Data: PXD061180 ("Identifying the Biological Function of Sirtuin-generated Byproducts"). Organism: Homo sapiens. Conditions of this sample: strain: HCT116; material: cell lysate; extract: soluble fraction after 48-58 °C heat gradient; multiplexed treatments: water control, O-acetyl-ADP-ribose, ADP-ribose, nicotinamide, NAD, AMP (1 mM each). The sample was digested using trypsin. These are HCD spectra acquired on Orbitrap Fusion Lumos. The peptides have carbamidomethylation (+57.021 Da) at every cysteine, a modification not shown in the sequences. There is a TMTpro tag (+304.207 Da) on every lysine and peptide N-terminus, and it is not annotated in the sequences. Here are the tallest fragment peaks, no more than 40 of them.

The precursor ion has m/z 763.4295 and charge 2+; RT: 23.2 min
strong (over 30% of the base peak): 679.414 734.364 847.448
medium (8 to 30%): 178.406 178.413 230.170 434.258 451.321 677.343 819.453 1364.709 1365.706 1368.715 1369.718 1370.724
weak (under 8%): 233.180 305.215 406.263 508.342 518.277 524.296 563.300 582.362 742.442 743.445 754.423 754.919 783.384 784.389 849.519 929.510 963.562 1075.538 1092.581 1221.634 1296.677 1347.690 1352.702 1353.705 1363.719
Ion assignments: y1 +K (451.321) | y2 +M (582.362) | y3 +P (679.414) | y5 +GI (849.519) | y6 +N (963.562) | b1 +E (434.258) | b2 +E (563.300) | b3 +N (677.343) | b4 +G (734.364) | b5 +I (847.448) | b7 +PM (1075.538) | a1 (406.263) | a5 (819.453) | parent-H2O 2+ (754.423) | parent-NH3 2+ (754.919) | intact tag (305.215)
Candidates:
#1 EENGIPMK (confidence 99%)
PTMs: only the fixed ones; Chemical formula: C54[13C]14H114N12[15N]4O20S; Explained intensity: 59%; Bond coverage: 7 of 7; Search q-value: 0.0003; Source protein: Inorganic pyrophosphatase 2, mitochondrial (PPA2, Q9H2U2); Position in protein: 74-81; Organism: Homo sapiens; Neutral mass: 1524.844 Da; Order not shown by the fragments: none